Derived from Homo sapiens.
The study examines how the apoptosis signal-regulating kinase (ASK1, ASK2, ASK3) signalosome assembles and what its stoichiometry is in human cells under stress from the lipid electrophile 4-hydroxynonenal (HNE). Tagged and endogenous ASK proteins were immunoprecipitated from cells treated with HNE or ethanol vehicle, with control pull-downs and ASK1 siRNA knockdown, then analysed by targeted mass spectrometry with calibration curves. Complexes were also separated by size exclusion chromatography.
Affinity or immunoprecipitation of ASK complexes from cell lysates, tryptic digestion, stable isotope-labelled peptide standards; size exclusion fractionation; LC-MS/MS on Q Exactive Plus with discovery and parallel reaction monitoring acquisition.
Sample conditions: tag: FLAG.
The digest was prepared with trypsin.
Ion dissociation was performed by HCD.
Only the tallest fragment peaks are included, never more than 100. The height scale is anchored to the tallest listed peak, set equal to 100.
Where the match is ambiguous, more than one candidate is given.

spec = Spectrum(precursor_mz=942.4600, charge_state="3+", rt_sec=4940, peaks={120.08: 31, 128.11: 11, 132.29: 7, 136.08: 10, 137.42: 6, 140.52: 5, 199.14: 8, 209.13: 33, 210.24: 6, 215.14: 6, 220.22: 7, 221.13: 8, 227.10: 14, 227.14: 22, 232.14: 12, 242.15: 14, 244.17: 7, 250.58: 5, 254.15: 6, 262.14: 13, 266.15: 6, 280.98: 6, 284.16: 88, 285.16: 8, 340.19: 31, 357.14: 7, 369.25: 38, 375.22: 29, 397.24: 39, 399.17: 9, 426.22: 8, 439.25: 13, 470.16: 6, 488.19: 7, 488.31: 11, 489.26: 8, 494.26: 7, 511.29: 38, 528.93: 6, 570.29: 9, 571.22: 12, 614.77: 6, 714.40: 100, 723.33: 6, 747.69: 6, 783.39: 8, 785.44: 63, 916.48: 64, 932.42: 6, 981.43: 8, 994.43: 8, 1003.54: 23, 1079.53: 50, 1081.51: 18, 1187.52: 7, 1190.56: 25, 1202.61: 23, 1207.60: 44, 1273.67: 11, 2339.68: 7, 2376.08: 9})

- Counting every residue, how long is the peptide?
  25 amino acid residues.

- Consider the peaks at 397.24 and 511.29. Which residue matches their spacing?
  The gap is 114.05, which matches asparagine (N), residue mass 114.04.

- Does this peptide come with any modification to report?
  Yes. On the peptide: acetylation on the N-terminus and carbamidomethylation on C7.

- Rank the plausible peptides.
  [Acetyl]-LAGINPC[Carbamidomethyl]TETFTGTLQYMAPEIIDK
Confidence: 0.99

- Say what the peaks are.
  714.40 (y6), 284.16 (b3), 916.48 (y8), 785.44 (y7), 1079.53 (y9), 1207.60 (y10), 397.24 (b4), 511.29 (b5), 369.25 (a4), 209.13 (b2-H2O), 340.19 (int PEI), 120.08 (immonium F), 375.22 (y3), 1190.56 (y10-NH3), 227.14 (b2), 1081.51 (b10-H2O), 242.15 (int LQ), 227.10 (int PE), 262.14 (y2), 128.11 (a1), 488.31 (y4), 136.08 (immonium Y), 981.43 (b9-NH3), 285.16 (int GIN), 199.14 (a2), 494.26 (b5-NH3), 266.15 (b3-H2O)

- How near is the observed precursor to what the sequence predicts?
  Theoretical m/z 942.4627; mass error -2.9 ppm.

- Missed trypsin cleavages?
  The peptide contains none.